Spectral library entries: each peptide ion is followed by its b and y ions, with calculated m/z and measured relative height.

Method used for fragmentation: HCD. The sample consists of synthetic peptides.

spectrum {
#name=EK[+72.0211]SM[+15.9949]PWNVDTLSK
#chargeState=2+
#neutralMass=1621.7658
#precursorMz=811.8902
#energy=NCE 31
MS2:
147.11[75%] y1
234.14[56%] y2
330.17[100%] b2
347.23[31%] y3
417.20[30%] b3
424.19[2%] b6²⁺
448.28[17%] y4
530.28[12%] y9²⁺
563.30[29%] y5
564.23[4%] b4
588.26[10%] b9²⁺
603.79[7%] y10²⁺
638.78[6%] b10²⁺
647.31[6%] y11²⁺
662.37[20%] y6
695.32[16%] b11²⁺
776.41[31%] y7
962.49[16%] y8
1059.55[100%] y9
1206.58[3%] y10
1293.61[16%] y11
}

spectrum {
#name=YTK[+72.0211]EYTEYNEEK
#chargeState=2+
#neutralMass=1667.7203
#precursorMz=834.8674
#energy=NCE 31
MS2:
147.11[15%] y1
265.12[22%] b2
276.16[19%] y2
405.20[18%] y3
465.23[25%] b3
519.24[35%] y4
594.28[29%] b4
682.30[40%] y5
702.81[9%] y10²⁺
753.34[3%] y11²⁺
757.34[2%] b5
811.35[42%] y6
858.39[1%] b6
912.39[58%] y7
1075.46[100%] y8
1150.49[1%] b8
1204.50[76%] y9
1264.54[1%] b9
1404.62[25%] y10
1505.66[1%] y11
}

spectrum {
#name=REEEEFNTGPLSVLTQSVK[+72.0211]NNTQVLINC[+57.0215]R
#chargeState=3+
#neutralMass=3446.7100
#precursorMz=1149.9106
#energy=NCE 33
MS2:
175.12[24%] y1
286.15[7%] b2
415.19[7%] b3
518.22[4%] b8²⁺
544.24[14%] b4
546.73[6%] b9²⁺
595.26[13%] b10²⁺
651.80[7%] b11²⁺
673.28[27%] b5
695.32[8%] b12²⁺
820.35[31%] b6
851.92[8%] b15²⁺
934.39[44%] b7
1035.44[43%] b8
1092.46[100%] b9
1302.60[37%] b11
1389.63[21%] b12
1488.70[41%] b13
1601.78[34%] b14
1702.83[14%] b15
1830.89[13%] b16
1917.92[5%] b17
}

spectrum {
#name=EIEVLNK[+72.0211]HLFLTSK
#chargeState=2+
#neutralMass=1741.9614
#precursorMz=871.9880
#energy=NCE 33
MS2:
147.11[33%] y1
234.14[59%] y2
243.13[69%] b2
335.19[64%] y3
372.18[100%] b3
448.28[33%] y4
471.24[28%] b4
523.31[3%] y8²⁺
580.33[16%] y9²⁺
584.33[6%] b5
595.34[54%] y5
636.87[19%] y10²⁺
686.40[20%] y11²⁺
698.37[3%] b6
708.43[39%] y6
750.92[15%] y12²⁺
807.47[5%] y13²⁺
845.49[66%] y7
898.49[11%] b7
1035.55[21%] b8
1045.60[37%] y8
1148.63[22%] b9
1159.65[82%] y9
1272.73[78%] y10
1295.70[22%] b10
1371.80[29%] y11
1408.78[8%] b11
1500.84[28%] y12
}

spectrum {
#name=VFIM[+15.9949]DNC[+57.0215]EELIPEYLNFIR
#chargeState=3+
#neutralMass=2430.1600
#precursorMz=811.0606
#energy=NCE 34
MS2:
175.12[11%] y1
247.14[2%] b2
288.20[2%] y2
360.23[1%] b3
435.27[2%] y3
526.28[19%] y8²⁺
549.31[8%] y4
662.40[9%] y5
825.46[30%] y6
954.50[16%] y7
1051.56[100%] y8
1164.64[3%] y9
}

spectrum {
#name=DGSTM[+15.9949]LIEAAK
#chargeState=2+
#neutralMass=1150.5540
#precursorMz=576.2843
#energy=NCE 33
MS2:
147.11[100%] y1
173.06[49%] b2
218.15[35%] y2
260.09[9%] b3
289.19[36%] y3
418.23[70%] y4
446.74[13%] y8²⁺
531.31[61%] y5
644.40[93%] y6
791.43[43%] y7
863.38[7%] b8
892.48[23%] y8
}

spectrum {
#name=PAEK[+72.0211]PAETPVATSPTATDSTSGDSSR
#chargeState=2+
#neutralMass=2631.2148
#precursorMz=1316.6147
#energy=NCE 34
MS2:
169.10[28%] b2
175.12[9%] y1
298.14[65%] b3
349.18[38%] y3
498.26[100%] b4
595.31[13%] b5
608.26[8%] y6
666.35[8%] b6
795.39[18%] b7
796.34[48%] y8
896.44[23%] b8
911.37[12%] y9
1012.42[7%] y10
1067.99[6%] y22²⁺
1083.45[8%] y11
1281.56[44%] y13
1368.59[24%] y14
1469.64[34%] y15
1540.67[22%] y16
1736.79[62%] y18
1837.84[19%] y19
1966.88[5%] y20
}

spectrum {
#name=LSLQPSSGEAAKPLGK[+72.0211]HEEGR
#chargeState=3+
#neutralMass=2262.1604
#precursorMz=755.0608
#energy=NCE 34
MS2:
175.12[6%] y1
181.10[1%] y3²⁺
201.12[22%] b2
232.14[6%] y2
314.21[5%] b3
361.18[5%] y3
442.27[5%] b4
442.71[1%] y7²⁺
490.23[4%] y4
547.78[8%] y9²⁺
611.83[4%] y10²⁺
627.28[9%] y5
647.35[2%] y11²⁺
682.87[4%] y12²⁺
747.39[1%] y13²⁺
775.90[6%] y14²⁺
819.42[8%] y15²⁺
827.40[3%] y6
862.93[11%] y16²⁺
884.42[11%] y7
911.46[100%] y17²⁺
975.49[1%] y18²⁺
997.51[3%] y8
1032.03[2%] y19²⁺
1075.55[4%] y20²⁺
1094.56[92%] y9
1222.65[14%] y10
1293.69[9%] y11
1364.73[8%] y12
1550.79[2%] y14
1637.82[1%] y15
}